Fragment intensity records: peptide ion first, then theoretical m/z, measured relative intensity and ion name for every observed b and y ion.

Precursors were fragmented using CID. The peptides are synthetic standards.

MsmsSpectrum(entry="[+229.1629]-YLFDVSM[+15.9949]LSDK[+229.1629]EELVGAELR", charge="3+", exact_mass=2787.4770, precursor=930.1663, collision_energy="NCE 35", peaks=[(288.203, 125, "y(2)+"), (686.904, 1000, "y(10)++"), (768.413, 500, "b(4)+"), (886.499, 125, "y(8)+"), (1011.043, 500, "y(16)++"), (1016.521, 125, "b(13)++"), (1073.063, 125, "b(14)++"), (1122.597, 125, "b(15)++"), (1142.091, 125, "y(18)++"), (1198.633, 125, "y(19)++"), (1251.148, 500, "b(18)++"), (1416.692, 250, "b(10)+")])

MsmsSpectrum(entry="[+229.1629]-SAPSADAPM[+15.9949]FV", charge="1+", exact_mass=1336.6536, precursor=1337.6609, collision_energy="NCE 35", peaks=[(388.239, 20, "b(2)+"), (509.243, 50, "y(4)+"), (572.324, 30, "b(4)+"), (580.280, 10, "y(5)+"), (643.361, 60, "b(5)+"), (758.388, 1000, "b(6)+"), (829.425, 530, "b(7)+"), (926.478, 30, "b(8)+"), (950.429, 110, "y(9)+"), (1021.466, 40, "y(10)+"), (1073.513, 40, "b(9)+"), (1220.582, 110, "b(10)+")])

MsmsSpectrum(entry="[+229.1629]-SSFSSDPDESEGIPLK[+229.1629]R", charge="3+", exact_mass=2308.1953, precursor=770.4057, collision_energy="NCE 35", peaks=[(371.760, 30, "y(4)++"), (456.813, 90, "y(6)++"), (551.303, 20, "b(3)+"), (564.851, 90, "y(8)++"), (629.372, 280, "y(9)++"), (638.335, 20, "b(4)+"), (725.367, 50, "b(5)+"), (735.412, 1000, "y(11)++"), (742.514, 80, "y(4)+"), (840.394, 460, "b(6)+"), (879.957, 20, "y(14)++"), (912.619, 20, "y(6)+"), (953.491, 10, "y(15)++"), (997.007, 30, "y(16)++"), (1052.473, 60, "b(8)+"), (1068.049, 20, "b(16)++"), (1181.516, 20, "b(9)+"), (1397.591, 20, "b(11)+"), (1454.612, 10, "b(12)+")])

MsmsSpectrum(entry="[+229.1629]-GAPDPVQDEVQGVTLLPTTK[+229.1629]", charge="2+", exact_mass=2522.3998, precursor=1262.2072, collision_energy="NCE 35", peaks=[(358.229, 20, "b(2)+"), (376.276, 40, "y(1)+"), (455.282, 10, "b(3)+"), (477.323, 70, "y(2)+"), (570.308, 700, "b(4)+"), (578.371, 20, "y(3)+"), (675.424, 1000, "y(4)+"), (766.430, 80, "b(6)+"), (788.508, 300, "y(5)+"), (894.488, 70, "b(7)+"), (901.592, 90, "y(6)+"), (977.557, 10, "y(16)++"), (1002.640, 290, "y(7)+"), (1009.515, 270, "b(8)+"), (1035.070, 10, "y(17)++"), (1083.596, 50, "y(18)++"), (1101.708, 30, "y(8)+"), (1119.115, 20, "y(19)++"), (1138.558, 120, "b(9)+"), (1158.729, 170, "y(9)+"), (1237.626, 130, "b(10)+"), (1286.788, 80, "y(10)+"), (1365.685, 160, "b(11)+"), (1385.857, 60, "y(11)+"), (1422.706, 60, "b(12)+"), (1514.899, 200, "y(12)+"), (1521.775, 270, "b(13)+"), (1622.822, 90, "b(14)+"), (1629.926, 60, "y(13)+"), (1735.906, 250, "b(15)+"), (1757.985, 50, "y(14)+"), (1848.990, 680, "b(16)+"), (1954.106, 530, "y(16)+")])